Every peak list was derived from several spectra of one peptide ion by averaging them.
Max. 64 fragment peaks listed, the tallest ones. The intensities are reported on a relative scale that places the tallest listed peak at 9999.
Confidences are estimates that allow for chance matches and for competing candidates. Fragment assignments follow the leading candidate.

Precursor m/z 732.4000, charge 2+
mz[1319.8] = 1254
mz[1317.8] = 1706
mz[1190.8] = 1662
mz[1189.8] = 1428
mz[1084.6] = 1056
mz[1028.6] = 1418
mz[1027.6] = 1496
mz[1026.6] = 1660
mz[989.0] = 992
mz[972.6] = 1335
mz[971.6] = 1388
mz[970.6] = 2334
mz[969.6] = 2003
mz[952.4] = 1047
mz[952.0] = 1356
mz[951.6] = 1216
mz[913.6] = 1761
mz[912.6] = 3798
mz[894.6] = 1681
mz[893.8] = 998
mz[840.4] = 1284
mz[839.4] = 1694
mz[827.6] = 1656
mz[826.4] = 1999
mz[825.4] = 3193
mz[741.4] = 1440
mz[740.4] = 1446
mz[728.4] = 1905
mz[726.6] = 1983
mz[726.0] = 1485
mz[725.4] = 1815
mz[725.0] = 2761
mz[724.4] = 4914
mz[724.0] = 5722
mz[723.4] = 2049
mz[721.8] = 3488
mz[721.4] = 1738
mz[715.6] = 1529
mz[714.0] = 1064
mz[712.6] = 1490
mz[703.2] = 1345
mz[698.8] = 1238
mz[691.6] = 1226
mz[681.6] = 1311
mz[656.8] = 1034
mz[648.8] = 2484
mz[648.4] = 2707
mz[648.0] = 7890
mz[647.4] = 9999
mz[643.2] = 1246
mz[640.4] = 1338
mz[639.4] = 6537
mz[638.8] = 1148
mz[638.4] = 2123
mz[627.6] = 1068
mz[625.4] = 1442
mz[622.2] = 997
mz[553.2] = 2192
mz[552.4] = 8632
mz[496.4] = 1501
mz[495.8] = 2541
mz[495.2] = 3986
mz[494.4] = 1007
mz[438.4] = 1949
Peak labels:
m/z 438.4: y3
m/z 495.2: y4
m/z 552.4: y5
m/z 639.4: y6
m/z 740.4: y7
m/z 839.4: y8
m/z 970.6: y9
m/z 647.4: y12²⁺
m/z 494.4: b5
m/z 625.4: b6
m/z 724.4: b7
m/z 825.4: b8
m/z 912.6: b9
m/z 969.6: b10
m/z 1026.6: b11
m/z 1189.8: b12
m/z 1317.8: b13
m/z 894.6: b9-H2O
m/z 951.6: b10-H2O
m/z 640.4: y6 13C
m/z 826.4: b8 13C
m/z 913.6: b9 13C
m/z 971.6: y9 13C
Best match: GIPILMVTSGGYQK (high, 99%)
Formula: C66H110N16O19S; Monoisotopic mass: 1462.7854 Da; Share of listed intensity explained: 47%

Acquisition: The sample originates from Danio rerio. The data were collected using CID fragmentation. Low-resolution MS/MS; allow 0.5 m/z on fragment masses.